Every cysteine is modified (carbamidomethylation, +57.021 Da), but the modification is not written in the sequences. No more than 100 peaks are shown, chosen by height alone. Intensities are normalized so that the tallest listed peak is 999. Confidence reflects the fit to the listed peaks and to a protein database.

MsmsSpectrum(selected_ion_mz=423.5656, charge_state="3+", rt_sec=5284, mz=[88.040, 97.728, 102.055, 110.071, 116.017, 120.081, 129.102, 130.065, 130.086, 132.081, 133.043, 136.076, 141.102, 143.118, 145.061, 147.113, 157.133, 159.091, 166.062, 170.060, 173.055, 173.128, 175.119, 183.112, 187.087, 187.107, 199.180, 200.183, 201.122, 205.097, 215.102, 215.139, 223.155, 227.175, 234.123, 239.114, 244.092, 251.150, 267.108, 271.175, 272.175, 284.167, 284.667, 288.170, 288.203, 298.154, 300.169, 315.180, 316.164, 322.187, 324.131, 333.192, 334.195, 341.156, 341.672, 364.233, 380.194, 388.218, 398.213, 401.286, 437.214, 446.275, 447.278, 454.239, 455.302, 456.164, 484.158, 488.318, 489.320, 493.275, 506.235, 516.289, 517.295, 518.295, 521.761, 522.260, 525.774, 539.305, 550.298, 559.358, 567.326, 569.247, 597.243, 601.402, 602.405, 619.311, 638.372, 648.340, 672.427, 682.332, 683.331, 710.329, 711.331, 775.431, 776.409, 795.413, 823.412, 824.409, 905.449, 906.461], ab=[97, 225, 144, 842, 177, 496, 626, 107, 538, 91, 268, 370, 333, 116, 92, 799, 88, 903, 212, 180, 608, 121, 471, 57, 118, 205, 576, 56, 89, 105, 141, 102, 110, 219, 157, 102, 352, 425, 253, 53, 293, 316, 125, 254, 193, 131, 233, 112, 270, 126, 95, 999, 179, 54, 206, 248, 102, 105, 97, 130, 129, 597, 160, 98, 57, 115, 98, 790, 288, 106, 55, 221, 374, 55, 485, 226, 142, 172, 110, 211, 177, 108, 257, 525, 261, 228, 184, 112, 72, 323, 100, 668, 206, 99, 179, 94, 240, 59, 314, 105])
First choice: LIHEGCLLWK
Confidence: 0.99
Modifications: only the fixed ones; Formula: C59H93N15O14S; Precursor mass error: +0.2 ppm; Cleavages seen: 8 of 9; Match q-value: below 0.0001; Protein: Rho guanine nucleotide exchange factor 2 (Arhgef2, Q60875); Location: 474-483; Taxon: Mus musculus; Order not shown by the fragments: none
Annotation: E immonium = 102.055, H immonium = 110.071, y1-H2O = 129.102, y1-NH3 = 130.086, C(cam) immonium = 133.043, y1 = 147.113, W immonium = 159.091, a2 = 199.180, a2 isotope = 200.183, b2 = 227.175, y2-H2O = 315.180, y2-NH3 = 316.164, int. HEG = 324.131, y2 = 333.192, y2 isotope = 334.195, b3 = 364.233, y6-NH3++ = 380.194, int. IHEG = 437.214, y3 = 446.275, y3 isotope = 447.278, int. HEGC = 484.158, b4 = 493.275, y8++ = 521.761, y8++ isotope = 522.260, b5 = 550.298, y4 = 559.358, a6 = 682.332, a6 isotope = 683.331, b6 = 710.329, b6 isotope = 711.331, y6 = 776.409, a7 = 795.413, b7 = 823.412, b7 isotope = 824.409, y7 = 905.449

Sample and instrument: The biological material was derived from Mus musculus. Sample conditions: material: whole brain; genotype: microglia-specific Grb2 knockout (Cx3cr1-Cre Grb2 fl/fl); health: hydrocephalus. Proteolysis was carried out with trypsin. Measured on Q Exactive Plus (HCD).